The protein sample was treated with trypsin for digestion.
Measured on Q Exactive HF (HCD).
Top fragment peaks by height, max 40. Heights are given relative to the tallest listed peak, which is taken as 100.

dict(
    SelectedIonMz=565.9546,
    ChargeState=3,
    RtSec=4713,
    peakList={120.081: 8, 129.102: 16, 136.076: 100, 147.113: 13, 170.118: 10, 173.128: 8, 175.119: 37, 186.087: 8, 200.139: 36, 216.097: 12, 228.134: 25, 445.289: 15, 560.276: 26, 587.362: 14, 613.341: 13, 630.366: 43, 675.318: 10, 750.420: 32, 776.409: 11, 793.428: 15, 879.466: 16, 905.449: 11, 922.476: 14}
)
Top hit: NLTSQMVEYGQVK(+43.01)R
Certainty: fairly confident
Other contenders: none close
Modified residues: carbamylation on K13; Calculated mass: 1694.8410 Da; Precursor mass error: +0.6 ppm; Intensity explained: 76%; Residues the ladder does not order: N1-L2, T3-M6, G10-Q11, V12-K13
Ions assigned: 136.076 (Y immonium), 630.366 (y5), 175.119 (y1), 200.139 (a2), 560.276 (parent-NH3+++), 228.134 (b2), 793.428 (y6), 445.289 (y3), 922.476 (y7), 613.341 (y5-NH3), 216.097 (internal SQ), 776.409 (y6-NH3), 905.449 (y7-NH3), 675.318 (b6), 186.087 (internal GQ)